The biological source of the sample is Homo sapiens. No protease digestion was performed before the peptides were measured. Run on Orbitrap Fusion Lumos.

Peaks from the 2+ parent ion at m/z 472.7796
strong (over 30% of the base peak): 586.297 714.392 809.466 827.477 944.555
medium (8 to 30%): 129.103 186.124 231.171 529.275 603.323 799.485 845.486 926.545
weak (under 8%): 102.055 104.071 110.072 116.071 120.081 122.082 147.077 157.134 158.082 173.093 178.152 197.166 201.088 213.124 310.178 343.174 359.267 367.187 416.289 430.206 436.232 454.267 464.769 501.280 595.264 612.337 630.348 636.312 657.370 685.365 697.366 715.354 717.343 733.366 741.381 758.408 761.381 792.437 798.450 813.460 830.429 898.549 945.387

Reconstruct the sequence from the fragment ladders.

The precursor appears at m/z 472.7796 with charge 2+; its neutral mass is 943.545 Da.

y series read C-terminus first; origin at water plus a proton (19.018):
y2 231.171: +212.153 = possibly L/I + V (order not shown)
y3 359.267: +128.096 = K
y4 416.289: +57.022 = G
Subtract the last y ion from the whole peptide (MH+): 528.26 = a gap that this step does not resolve

b series | from N-terminus | start H+ (1.007):
b(n) 343.174: +342.167 = possibly R + W (order not shown)
b(n) 430.206: +87.032 = S
b(n) 529.275: +99.069 = V
b(n) 586.297: +57.022 = G
b(n) 714.392: +128.095 = K
b(n) 827.477: +113.085 = L/I
What is left from the last b ion to MH+ less water: 99.06 = V

That gives {342.167}SVGKLV; these steps do not settle the rest. Each L may be isoleucine.

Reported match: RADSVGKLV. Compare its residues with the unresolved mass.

RAD weighs 342.165, for the gap of 342.167.
Peptide mass: 943.545 Da (calculated).

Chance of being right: 0.99
Explained peaks: [(186.12, "internal GK"), (231.17, "y2+"), (343.17, "b3+"), (359.27, "y3+"), (416.29, "y4+"), (430.21, "b4+"), (501.28, "a5+"), (529.28, "b5+"), (586.30, "b6+"), (697.37, "b7-NH3+"), (714.39, "b7+"), (799.49, "a8+"), (809.47, "b8-H2O+"), (827.48, "b8+"), (944.56, "parent+")]